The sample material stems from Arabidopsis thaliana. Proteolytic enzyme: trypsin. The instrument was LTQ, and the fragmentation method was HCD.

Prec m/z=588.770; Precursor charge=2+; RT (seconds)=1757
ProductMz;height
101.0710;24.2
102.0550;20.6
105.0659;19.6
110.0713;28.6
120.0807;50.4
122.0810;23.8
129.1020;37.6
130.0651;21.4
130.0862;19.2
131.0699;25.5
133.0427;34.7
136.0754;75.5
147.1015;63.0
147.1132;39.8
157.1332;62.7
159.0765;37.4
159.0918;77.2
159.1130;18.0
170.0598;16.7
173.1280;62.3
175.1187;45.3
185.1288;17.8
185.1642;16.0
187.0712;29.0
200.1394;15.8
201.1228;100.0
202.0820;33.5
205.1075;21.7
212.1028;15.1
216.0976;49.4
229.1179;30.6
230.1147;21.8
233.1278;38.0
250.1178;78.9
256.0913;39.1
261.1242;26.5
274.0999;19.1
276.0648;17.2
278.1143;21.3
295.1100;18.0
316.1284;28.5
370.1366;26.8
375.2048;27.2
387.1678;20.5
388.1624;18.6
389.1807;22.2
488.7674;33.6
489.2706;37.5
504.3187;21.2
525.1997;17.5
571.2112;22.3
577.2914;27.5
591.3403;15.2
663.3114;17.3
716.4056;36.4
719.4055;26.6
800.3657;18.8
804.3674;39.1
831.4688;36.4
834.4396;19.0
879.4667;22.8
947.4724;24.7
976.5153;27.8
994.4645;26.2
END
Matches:
1. DASVWENPMK: 98%
Formula: C51H77N13O17S
Calculated mass: 1175.5281 Da
Share of listed intensity explained: 20%
Bond coverage: 5 of 9
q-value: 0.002
Neutral mass: 1175.525 Da
Residues whose order the peaks leave open: D1-A2, W5-N7, P8-M9
Ions assigned: 102.0550: imm E, 129.1020: y1-H2O, 130.0862: y1-NH3, 147.1132: y1, 159.0765: a2, 159.0918: imm W, 187.0712: b2, 256.0913: b3-H2O, 261.1242: y2-NH3, 274.0999: b3, 375.2048: y3, 804.3674: y6